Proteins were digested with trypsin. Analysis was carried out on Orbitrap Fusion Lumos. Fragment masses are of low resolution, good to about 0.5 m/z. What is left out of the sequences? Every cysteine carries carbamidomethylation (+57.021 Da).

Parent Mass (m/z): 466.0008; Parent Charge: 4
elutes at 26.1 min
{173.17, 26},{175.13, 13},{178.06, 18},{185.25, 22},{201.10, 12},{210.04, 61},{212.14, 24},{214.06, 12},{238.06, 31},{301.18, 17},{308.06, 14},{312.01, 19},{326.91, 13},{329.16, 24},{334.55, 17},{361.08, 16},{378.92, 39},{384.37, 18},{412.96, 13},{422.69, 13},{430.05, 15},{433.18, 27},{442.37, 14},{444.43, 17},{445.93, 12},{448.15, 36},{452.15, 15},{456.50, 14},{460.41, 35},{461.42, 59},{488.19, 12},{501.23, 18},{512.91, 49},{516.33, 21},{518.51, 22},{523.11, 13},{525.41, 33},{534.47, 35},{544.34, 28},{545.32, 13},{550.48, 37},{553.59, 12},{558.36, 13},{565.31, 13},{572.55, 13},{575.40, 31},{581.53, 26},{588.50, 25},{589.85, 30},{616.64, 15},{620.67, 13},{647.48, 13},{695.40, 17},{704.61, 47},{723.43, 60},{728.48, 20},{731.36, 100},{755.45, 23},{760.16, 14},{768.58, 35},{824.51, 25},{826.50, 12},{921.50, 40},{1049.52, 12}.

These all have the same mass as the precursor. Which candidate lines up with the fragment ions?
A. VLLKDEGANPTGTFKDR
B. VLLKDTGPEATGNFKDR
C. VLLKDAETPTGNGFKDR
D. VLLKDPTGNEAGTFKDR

VLLKDEGANPTGTFKDR, option A.

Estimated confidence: 99%
Fragment ions: y1 = 175.13, a2 = 185.25, y7++ = 412.96, y8++ = 461.42, y14+++ = 512.91, y9++ = 518.51, y15+++ = 550.48, y4 = 565.31, y13++ = 704.61, y6 = 723.43, b7 = 755.45, y14++ = 768.58, y7 = 824.51, b8 = 826.50, y8 = 921.50